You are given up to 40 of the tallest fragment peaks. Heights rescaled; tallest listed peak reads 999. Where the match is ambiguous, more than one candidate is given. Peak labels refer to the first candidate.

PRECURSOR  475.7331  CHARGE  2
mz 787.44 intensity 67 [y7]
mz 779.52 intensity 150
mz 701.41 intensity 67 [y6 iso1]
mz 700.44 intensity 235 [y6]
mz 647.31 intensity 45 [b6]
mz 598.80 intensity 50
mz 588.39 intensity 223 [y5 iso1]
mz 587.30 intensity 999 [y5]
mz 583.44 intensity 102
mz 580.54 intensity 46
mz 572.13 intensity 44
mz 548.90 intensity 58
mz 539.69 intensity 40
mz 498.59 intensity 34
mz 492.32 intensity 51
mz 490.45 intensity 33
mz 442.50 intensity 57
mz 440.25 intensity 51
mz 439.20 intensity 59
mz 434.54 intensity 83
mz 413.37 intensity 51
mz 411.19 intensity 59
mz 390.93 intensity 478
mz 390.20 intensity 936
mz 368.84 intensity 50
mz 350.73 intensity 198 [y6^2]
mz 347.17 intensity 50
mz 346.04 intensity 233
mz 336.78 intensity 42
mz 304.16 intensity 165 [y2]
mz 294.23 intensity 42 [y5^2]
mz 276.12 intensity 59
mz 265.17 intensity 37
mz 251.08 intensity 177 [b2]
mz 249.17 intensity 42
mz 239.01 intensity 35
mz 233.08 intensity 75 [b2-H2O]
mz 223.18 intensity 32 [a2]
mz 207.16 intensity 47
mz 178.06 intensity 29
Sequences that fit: {"YSLPADQ(+0.98)R": 0.99}
Mods: deamidation on Q7 | Theoretical neutral mass: 949.4505 Da | Bond coverage: 4 of 7 | Source protein: Arginine repressor (argR, P17893) | Species: Bacillus subtilis

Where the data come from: Organism of origin: Bacillus subtilis subsp. subtilis str. 168. The study looks for new ribosome rescue factors in Bacillus subtilis and identifies YlmH as a ribosome-associated quality control factor. Proteomics of anti-FLAG pull-downs (YlmH-FLAG, other tagged proteins and an untagged control) confirmed that YlmH co-purifies with 50S ribosomal subunit proteins. Sample details: strain: 168; material: cells; medium: LB; extract: anti-FLAG affinity pull-down, in-gel tryptic digest. Protease used: trypsin. Measurements were performed with Q Exactive Plus as the instrument. Low-resolution MS/MS; allow 0.5 m/z on fragment masses.